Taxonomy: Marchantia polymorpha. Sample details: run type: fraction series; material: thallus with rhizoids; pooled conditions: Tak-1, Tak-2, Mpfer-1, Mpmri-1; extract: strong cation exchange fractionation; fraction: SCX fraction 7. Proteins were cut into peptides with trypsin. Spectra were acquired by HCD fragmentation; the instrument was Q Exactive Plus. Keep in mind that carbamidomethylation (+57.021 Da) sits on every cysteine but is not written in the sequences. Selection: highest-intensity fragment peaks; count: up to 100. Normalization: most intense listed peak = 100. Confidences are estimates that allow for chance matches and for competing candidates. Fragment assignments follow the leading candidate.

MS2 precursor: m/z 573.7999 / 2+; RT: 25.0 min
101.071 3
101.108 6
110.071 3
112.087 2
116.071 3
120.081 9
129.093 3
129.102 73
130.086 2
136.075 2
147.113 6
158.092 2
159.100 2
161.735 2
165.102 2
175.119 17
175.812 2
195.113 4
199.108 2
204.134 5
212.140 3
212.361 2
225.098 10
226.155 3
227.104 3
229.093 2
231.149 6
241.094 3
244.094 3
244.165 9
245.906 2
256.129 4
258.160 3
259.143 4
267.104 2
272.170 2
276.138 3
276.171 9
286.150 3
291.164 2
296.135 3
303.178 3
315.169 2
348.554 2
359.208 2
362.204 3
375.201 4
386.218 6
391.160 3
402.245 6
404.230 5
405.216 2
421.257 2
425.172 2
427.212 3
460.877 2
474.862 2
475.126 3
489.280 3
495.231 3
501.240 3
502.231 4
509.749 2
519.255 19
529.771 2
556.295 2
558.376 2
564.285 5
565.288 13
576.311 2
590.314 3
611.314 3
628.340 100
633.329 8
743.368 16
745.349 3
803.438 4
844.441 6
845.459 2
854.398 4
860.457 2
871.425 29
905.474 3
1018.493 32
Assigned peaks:
| m/z | ion |
|---|---|
| 175.119 | y1 |
| 303.178 | y2 |
| 402.245 | y3 |
| 628.340 | y5 |
| 743.368 | y6 |
| 871.425 | y7 |
| 1018.493 | y8 |
| 509.749 | y8^2 |
| 276.171 | b2 |
| 404.230 | b3 |
| 519.255 | b4 |
| 745.349 | b6 |
| 158.092 | y1-17 |
| 286.150 | y2-17 |
| 611.314 | y5-17 |
| 854.398 | y7-17 |
| 427.212 | y7-18^2 |
| 258.160 | b2-18 |
| 259.143 | b2-17 |
| 386.218 | b3-18 |
| 501.240 | b4-18 |
| 502.231 | b4-17 |
| 101.108 | a1 |
| 565.288 | prec-17^2 |
| 199.108 | int PE-28 |
| 227.104 | int PE |
| 244.094 | int QD |
| 391.160 | int FQD |
| 101.071 | imm(Q) |
| 112.087 | imm(R-17) |
| 120.081 | imm(F) |
Best match: KFQDPEVQR (0.99)
Monoisotopic mass: 1145.5829 Da
Share of listed intensity explained: 58%
Cleavages seen: 7 of 8
Source protein: Uncharacterized protein (AXG93_209s1180, A0A176VHK3)
Protein positions: 74-82
Neutral mass: 1145.585 Da
Stretches of unproven order: P5-E6